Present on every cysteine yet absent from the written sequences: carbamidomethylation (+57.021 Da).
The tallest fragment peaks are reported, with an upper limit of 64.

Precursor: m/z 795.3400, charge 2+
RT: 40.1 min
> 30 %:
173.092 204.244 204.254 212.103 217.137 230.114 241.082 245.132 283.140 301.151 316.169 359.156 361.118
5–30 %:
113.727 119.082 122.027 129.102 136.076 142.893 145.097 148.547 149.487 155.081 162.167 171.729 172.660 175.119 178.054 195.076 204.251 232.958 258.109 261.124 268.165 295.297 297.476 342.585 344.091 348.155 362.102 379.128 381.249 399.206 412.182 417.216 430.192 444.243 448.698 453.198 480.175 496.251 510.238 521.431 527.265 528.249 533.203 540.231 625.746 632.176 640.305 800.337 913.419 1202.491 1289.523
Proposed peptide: ATGASCELCGSGYTR [0.99]
Error: +2.8 ppm
Matched intensity: 31%
Bonds covered: 9 of 14
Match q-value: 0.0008
Peak labels: Imm-Y = 136.076; a_2 = 145.097; b_2-H2O = 155.081; b_2 = 173.092; y_1 = 175.119; b_3-H2O = 212.103; b_3 = 230.114; b_4-H2O = 283.140; b_4 = 301.151; y_8-NH3++ = 448.698; y_4 = 496.251; y_6 = 640.305; y_7 = 800.337; y_8 = 913.419; y_10 = 1202.491; y_11 = 1289.523

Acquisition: Enzymatic digestion was performed using trypsin. Instrument = Q Exactive.